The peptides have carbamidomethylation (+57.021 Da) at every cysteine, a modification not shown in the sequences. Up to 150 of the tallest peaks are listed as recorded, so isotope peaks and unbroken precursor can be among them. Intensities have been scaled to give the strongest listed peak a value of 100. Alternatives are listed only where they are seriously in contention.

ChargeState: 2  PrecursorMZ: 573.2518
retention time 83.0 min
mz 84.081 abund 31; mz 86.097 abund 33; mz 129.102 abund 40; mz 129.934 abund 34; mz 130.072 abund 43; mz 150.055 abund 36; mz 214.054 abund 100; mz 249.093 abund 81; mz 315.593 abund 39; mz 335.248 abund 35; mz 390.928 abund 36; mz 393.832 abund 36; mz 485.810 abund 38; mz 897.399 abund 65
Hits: {"TM[+15.9949]FM[+15.9949]QEAQK": "low"}
Neutral mass: 1144.489 Da
Peak identities:
- 249.093: b2
- 897.399: y7
- 129.102: y1-18
- 84.081: imm K-17

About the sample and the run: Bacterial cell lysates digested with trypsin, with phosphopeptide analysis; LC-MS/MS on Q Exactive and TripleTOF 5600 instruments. Proteolysis: trypsin.